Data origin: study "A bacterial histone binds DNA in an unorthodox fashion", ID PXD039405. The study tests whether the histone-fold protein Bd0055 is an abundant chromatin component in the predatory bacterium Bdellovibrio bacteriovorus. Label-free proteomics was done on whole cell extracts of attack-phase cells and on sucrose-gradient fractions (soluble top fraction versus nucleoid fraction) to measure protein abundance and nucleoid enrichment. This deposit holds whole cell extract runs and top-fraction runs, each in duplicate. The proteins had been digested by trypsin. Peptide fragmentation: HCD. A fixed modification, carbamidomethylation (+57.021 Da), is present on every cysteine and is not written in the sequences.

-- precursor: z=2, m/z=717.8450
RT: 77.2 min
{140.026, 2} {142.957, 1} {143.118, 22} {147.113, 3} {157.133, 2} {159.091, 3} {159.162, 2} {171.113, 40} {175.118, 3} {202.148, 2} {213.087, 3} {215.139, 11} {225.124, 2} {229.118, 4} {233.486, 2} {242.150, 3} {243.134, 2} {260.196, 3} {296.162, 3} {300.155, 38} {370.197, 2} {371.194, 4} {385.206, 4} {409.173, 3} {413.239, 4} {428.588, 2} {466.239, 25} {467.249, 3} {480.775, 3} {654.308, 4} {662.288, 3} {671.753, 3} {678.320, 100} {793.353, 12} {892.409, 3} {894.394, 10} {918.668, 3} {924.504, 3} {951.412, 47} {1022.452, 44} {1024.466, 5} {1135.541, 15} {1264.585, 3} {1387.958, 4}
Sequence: AVELAGTDPDYAGR (99%)
Molecular formula: C61H95N17O23
Calculated monoisotopic mass: 1433.6787 Da
Precursor error: -2.2 ppm
Share of listed intensity explained: 85%
Cleavages seen: 9 of 13
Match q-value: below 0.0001
Source protein: Catalase (catA, Q6MPQ0)
Location: 228-241
Neutral mass: 1433.675 Da
Residues whose order the peaks leave open: A1-V2, P9-D10, Y11-G13
Matched peaks: 143.118 (a2); 171.113 (b2); 175.118 (y1); 213.087 (int DP); 215.139 (int EL-CO); 225.124 (int EL-H2O); 229.118 (int VE); 242.150 (int LAG); 243.134 (int EL); 300.155 (b3); 371.194 (int ELAG); 413.239 (b4); 466.239 (y4); 678.320 (y6); 793.353 (y7); 894.394 (y8); 951.412 (y9); 1022.452 (y10); 1135.541 (y11); 1264.585 (y12)